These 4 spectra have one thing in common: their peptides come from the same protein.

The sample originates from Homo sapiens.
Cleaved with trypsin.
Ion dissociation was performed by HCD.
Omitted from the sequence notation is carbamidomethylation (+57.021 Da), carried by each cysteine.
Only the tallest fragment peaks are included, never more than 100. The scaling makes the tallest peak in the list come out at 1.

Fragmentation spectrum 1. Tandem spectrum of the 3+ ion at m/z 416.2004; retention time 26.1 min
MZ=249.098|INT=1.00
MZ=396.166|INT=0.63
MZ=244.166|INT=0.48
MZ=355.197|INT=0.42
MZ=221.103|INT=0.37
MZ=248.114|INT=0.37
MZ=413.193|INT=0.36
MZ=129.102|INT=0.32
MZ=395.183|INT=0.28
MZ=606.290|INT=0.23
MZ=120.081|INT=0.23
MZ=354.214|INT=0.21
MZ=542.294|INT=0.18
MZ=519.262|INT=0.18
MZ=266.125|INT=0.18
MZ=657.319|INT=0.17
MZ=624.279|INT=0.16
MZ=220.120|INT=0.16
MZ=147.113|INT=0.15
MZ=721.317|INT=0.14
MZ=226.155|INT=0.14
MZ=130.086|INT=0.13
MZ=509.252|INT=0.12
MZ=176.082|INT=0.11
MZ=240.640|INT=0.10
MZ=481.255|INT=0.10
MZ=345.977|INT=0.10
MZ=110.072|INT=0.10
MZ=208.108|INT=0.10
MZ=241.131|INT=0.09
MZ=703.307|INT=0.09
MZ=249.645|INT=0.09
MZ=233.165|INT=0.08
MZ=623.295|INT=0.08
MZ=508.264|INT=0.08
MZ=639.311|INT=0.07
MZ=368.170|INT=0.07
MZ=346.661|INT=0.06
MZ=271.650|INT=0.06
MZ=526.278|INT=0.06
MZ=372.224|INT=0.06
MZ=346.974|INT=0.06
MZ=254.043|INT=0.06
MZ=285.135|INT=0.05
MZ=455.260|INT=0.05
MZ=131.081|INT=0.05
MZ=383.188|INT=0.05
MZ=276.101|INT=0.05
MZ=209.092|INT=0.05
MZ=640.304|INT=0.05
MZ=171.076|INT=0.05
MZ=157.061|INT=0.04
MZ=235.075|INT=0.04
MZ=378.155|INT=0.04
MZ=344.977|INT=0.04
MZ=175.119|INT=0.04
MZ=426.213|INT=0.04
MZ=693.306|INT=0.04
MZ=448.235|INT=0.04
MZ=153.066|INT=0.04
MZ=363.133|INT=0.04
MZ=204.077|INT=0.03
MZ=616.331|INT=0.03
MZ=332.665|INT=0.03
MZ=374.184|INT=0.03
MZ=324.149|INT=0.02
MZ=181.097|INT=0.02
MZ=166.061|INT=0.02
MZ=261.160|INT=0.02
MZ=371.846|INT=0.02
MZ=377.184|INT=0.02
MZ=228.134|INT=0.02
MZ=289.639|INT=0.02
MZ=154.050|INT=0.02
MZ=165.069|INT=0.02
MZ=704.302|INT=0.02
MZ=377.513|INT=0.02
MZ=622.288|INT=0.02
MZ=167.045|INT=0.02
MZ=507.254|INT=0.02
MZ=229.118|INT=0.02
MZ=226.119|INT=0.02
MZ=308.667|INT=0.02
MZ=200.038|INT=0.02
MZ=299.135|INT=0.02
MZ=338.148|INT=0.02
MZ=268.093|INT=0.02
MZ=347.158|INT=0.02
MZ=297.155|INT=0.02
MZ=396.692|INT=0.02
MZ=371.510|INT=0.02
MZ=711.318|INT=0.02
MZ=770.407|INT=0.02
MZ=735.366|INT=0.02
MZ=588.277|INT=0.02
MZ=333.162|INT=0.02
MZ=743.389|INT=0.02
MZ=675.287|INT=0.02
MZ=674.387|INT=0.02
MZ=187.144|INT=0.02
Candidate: QHFLDSM(ox)QPK
Probability correct: 0.99
Other contenders: none in contention
Fragment matches: b2-17 at 249.098, b3-17 at 396.166, y2 at 244.166, y3-17 at 355.197, b2-18 at 248.114, b3 at 413.193, y1-18 at 129.102, b3-18 at 395.183, y5 at 606.290, imm. F at 120.081, y3-18 at 354.214, y5-64 at 542.294, y4 at 519.262, b2 at 266.125, y6-64 at 657.319, b5-17 at 624.279, y1 at 147.113, y6 at 721.317, y2-18 at 226.155, y1-17 at 130.086, b4-17 at 509.252, imm. H at 110.072, y6-18 at 703.307, int(FL-28) at 233.165, b5-18 at 623.295, b4-18 at 508.264, b4 at 526.278, y3 at 372.224, int(HF) at 285.135, y4-64 at 455.260, int(M(ox)Q) at 276.101, int(SM(ox)) at 235.075, int(SM(ox)Q) at 363.133, int(FL) at 261.160, int(LD) at 229.118, int(QP) at 226.119, y7-64 at 770.407, y5-18 at 588.277

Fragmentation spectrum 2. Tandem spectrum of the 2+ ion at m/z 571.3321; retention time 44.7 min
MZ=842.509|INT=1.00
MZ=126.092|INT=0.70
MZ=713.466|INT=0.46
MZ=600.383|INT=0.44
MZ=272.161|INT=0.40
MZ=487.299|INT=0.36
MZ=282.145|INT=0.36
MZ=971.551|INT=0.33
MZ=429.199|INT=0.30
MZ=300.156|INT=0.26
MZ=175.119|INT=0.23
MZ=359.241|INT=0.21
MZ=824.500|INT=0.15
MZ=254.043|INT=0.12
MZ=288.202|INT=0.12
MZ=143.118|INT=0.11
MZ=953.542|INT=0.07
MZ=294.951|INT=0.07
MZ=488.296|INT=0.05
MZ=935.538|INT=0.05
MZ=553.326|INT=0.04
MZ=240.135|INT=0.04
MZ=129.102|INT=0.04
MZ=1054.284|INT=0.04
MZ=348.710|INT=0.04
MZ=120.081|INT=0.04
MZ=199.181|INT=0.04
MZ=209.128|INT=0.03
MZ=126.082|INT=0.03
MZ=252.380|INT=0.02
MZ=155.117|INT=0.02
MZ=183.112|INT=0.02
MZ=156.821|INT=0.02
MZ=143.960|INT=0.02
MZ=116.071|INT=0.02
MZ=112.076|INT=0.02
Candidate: (ac)-KEELLQALR
Probability correct: 0.98
Other contenders: none in contention
Fragment matches: y7 at 842.509, y6 at 713.466, y5 at 600.383, a2 at 272.161, y4 at 487.299, b2-18 at 282.145, y8 at 971.551, b3 at 429.199, b2 at 300.156, y1 at 175.119, y3 at 359.241, y7-18 at 824.500, y2 at 288.202, a1 at 143.118, y8-18 at 953.542

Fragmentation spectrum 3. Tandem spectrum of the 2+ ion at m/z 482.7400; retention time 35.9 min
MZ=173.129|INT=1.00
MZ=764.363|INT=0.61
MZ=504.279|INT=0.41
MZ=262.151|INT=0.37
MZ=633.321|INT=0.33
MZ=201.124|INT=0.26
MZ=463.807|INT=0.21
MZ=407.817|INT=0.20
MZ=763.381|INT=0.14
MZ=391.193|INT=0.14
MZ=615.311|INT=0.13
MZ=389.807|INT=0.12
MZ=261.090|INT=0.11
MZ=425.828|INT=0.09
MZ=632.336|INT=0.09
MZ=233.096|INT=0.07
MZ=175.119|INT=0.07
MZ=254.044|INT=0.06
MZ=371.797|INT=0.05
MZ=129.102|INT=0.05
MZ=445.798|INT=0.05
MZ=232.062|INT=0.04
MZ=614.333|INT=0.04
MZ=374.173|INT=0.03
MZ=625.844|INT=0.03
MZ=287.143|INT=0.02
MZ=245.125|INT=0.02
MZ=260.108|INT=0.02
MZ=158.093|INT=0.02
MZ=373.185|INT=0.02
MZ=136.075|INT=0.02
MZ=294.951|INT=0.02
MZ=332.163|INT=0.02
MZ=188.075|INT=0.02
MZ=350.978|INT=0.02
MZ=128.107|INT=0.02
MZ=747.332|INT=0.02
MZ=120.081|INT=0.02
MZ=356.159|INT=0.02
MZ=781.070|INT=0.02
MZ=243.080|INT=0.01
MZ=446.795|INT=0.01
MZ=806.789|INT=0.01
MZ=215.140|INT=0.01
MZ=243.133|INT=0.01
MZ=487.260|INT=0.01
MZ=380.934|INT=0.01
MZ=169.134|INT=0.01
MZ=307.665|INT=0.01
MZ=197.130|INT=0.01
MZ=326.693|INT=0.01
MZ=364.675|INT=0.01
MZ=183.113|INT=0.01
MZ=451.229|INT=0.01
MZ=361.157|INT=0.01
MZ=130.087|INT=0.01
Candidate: SLMQ(deam)LESR
Probability correct: 0.99
Other contenders: none in contention
Fragment matches: a2 at 173.129, y6 at 764.363, y4 at 504.279, y2 at 262.151, y5 at 633.321, b2 at 201.124, y3 at 391.193, y5-18 at 615.311, int(MQ(deam)) at 261.090, int(MQ(deam)-28) at 233.096, y1 at 175.119, int(LMQ(deam)) at 374.173, y2-17 at 245.125, y1-17 at 158.093, y3-18 at 373.185, b3 at 332.163, y6-17 at 747.332, int(Q(deam)L-28) at 215.140, int(Q(deam)L) at 243.133, int(LMQ(deam)L) at 487.260, b2-18 at 183.113

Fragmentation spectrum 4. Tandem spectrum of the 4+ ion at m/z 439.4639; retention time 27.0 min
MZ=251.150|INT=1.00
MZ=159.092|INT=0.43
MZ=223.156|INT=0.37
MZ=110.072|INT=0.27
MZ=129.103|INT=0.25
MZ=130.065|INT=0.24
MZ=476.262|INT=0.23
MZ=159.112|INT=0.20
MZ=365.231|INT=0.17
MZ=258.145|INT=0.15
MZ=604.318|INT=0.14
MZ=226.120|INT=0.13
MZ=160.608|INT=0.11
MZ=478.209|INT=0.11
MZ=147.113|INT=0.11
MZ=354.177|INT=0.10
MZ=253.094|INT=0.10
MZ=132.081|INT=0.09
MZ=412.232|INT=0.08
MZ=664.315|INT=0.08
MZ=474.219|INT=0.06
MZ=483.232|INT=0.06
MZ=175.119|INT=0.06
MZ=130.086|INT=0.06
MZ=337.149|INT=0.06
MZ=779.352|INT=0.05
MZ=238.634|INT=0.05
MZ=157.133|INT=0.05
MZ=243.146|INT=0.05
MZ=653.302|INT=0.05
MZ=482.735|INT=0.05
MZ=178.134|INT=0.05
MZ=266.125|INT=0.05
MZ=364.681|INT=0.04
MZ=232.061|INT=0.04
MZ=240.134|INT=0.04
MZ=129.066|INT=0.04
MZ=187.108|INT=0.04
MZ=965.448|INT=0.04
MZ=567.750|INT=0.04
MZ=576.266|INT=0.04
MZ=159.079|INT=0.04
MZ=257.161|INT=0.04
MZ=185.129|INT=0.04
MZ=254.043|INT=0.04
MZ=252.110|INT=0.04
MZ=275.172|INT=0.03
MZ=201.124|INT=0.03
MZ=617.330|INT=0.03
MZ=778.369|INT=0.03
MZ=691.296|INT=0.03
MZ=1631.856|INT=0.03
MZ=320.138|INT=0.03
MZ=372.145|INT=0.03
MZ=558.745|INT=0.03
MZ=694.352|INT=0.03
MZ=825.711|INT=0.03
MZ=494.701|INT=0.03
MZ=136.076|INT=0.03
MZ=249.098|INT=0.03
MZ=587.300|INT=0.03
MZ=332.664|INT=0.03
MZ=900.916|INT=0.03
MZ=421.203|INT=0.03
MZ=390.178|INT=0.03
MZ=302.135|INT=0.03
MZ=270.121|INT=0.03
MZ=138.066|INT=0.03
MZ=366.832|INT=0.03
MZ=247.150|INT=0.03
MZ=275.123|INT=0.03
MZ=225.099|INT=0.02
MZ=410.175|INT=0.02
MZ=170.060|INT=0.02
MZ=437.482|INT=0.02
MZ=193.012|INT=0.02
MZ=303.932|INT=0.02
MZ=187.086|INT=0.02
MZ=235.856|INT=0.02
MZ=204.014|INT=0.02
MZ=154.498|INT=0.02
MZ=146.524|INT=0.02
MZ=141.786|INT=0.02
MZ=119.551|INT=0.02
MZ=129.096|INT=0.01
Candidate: HLPQQWSVDHN(deam)HQK
Probability correct: 0.99
Other contenders: none in contention
Fragment matches: b2 at 251.150, imm. W at 159.092, a2 at 223.156, imm. H at 110.072, y1-18 at 129.103, b4 at 476.262, int(SV-28) at 159.112, y2-17 at 258.145, b5 at 604.318, int(PQ) at 226.120, y1 at 147.113, int(PQQ) at 354.177, int(DH) at 253.094, y3 at 412.232, y5 at 664.315, y8-18^2 at 474.219, y8^2 at 483.232, y1-17 at 130.086, y6 at 779.352, b4^2 at 238.634, int(HQ) at 266.125, int(SV) at 187.108, y8 at 965.448, y9-17^2 at 567.750, y9^2 at 576.266, y2-18 at 257.161, y2 at 275.172, b5-17 at 587.300, y5^2 at 332.664, y6^2 at 390.178, int(SVD) at 302.135, int(DH-28) at 225.099

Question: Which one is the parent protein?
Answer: Exonuclease 3'-5' domain-containing protein 2 (EXD2, Q9NVH0).

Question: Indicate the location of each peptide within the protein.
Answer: KEELLQALR (520-528), SLMQLESR (574-581), QHFLDSMQPK (584-593), HLPQQWSVDHNHQK (594-607).

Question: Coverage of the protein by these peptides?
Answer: A total of 41 of 621 residues (7%).